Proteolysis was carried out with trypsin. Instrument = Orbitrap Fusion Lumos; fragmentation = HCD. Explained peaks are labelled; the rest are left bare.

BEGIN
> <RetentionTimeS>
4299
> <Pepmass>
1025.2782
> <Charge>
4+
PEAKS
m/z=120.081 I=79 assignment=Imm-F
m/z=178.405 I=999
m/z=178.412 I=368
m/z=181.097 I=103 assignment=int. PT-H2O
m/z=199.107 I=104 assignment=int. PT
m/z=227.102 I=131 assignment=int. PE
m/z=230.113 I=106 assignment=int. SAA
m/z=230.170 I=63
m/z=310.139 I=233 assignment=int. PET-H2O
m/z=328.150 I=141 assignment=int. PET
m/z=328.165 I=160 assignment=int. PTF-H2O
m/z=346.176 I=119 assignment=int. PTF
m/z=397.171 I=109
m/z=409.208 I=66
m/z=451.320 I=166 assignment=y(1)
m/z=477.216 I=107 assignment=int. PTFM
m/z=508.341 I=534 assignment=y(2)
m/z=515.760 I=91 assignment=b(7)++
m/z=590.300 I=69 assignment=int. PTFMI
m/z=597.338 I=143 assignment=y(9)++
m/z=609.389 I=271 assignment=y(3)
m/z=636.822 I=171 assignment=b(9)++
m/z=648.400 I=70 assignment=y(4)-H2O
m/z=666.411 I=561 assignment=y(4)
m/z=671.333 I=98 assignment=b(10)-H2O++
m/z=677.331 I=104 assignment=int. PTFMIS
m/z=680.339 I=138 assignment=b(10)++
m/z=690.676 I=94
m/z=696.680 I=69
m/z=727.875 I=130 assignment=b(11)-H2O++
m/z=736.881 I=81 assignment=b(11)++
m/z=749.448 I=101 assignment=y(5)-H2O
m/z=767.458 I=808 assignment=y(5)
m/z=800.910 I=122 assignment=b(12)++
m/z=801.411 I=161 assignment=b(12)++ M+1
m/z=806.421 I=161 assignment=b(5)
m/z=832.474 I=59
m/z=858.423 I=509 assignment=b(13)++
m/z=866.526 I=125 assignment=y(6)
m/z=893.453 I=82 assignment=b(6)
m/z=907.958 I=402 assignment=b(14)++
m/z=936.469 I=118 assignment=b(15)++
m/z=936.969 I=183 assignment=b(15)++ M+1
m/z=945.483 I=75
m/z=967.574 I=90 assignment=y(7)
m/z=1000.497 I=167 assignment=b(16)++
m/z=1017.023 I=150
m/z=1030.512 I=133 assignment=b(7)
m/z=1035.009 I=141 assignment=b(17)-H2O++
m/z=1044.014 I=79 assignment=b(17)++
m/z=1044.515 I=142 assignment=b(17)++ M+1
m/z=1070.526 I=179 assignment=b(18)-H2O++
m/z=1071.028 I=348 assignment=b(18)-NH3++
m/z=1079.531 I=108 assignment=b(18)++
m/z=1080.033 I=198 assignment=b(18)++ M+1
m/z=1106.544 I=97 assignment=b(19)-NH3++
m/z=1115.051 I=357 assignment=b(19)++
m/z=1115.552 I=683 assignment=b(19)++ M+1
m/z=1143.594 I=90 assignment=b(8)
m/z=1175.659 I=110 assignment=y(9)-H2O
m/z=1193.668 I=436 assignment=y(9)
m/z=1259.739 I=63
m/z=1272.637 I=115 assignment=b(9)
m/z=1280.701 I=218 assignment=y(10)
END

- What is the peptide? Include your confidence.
  (tmtpro)-GISEDSHLESLQDVGQSAAPTFMISPETVTGTGK(tmtpro) - confident, 99%